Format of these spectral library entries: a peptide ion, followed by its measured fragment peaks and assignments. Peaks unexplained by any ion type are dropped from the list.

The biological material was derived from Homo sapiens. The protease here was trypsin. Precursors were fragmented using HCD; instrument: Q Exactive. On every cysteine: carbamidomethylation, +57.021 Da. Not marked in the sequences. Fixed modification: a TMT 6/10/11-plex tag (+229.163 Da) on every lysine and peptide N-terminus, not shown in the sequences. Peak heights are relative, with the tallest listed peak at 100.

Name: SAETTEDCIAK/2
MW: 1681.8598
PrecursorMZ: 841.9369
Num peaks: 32
133.0429 2 Imm-C(cam)
230.1702 100 whole tag
289.2069 13 a1
317.2027 30 b1
360.2437 17 a2
370.2280 4 b2-H2O
376.2758 70 y1
388.2386 24 b2
447.3128 59 y2
489.2871 15 a3
517.2820 55 b3
560.3971 13 y3
590.3313 6 a4
618.3304 23 b4
691.3802 3 a5
719.3745 22 b5
720.4273 57 y4
820.4241 10 a6
832.9318 15 p-H2O²⁺
835.4578 20 y5
848.4223 16 b6
963.4455 59 b7
964.5001 12 y6
1065.5449 6 y7
1095.4813 14 a8
1123.4762 28 b8
1166.5914 22 y8
1208.5632 10 a9
1236.5573 22 b9
1295.6356 11 y9
1307.5957 13 b10
1366.6738 13 y10
Assignment confidence: 99%

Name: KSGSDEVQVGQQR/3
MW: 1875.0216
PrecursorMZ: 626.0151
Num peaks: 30
158.0926 9 y1-NH3
175.1191 25 y1
186.0874 5 internal GQ
228.1347 4 internal VQ
230.1704 30 whole tag
286.1512 14 y2-NH3
294.2183 4 b1²⁺
303.1779 4 y2
337.7341 4 b2²⁺
409.7610 5 b4²⁺
458.2678 3 b5-H2O²⁺
467.2740 100 b5²⁺
488.2570 27 y4
531.7955 66 b6²⁺
581.3298 34 b7²⁺
587.3259 24 y5
620.3402 14 p-NH3³⁺
645.3587 54 b8²⁺
694.8917 5 b9²⁺
698.3566 3 y6-NH3
715.3840 22 y6
723.4030 9 b10²⁺
787.4303 3 b11²⁺
814.4554 18 y7
933.5451 13 b5
943.4951 33 y8
1062.5861 9 b6
1161.6481 5 b7
1202.5742 4 y11
1289.5977 15 y12
Assignment confidence: 99%